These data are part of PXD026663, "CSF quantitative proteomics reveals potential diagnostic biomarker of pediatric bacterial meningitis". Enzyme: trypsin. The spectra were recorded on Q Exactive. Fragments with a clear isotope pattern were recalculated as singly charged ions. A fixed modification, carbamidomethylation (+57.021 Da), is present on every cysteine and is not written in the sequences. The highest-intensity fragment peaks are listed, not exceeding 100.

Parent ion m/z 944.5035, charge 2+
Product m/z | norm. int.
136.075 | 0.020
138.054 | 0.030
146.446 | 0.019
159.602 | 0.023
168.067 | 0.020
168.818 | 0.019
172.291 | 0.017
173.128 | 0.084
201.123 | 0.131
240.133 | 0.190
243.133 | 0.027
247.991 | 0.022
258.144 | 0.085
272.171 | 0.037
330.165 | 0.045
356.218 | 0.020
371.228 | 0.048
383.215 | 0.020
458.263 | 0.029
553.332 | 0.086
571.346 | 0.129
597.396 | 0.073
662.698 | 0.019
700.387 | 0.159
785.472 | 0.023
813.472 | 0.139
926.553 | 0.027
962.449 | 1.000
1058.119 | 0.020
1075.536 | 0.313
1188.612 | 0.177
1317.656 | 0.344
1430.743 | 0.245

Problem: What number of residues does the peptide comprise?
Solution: The peptide has 16 residues.

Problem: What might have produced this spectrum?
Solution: SLEKLEIIPASQFCPR
Reliability: 99%

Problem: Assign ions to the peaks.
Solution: 173.128 -> a2; 201.123 -> b2; 240.133 -> EK-H2O internal; 243.133 -> LE internal; 258.144 -> EK internal; 272.171 -> y2; 330.165 -> b3; 356.218 -> LEI internal; 371.228 -> LEK internal; 458.263 -> b4; 553.332 -> b5-H2O; 571.346 -> b5; 700.387 -> b6; 785.472 -> a7; 813.472 -> b7; 926.553 -> b8; 962.449 -> y8; 1075.536 -> y9; 1188.612 -> y10; 1317.656 -> y11; 1430.743 -> y12

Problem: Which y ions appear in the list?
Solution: y2, y8, y9, y10, y11 and y12.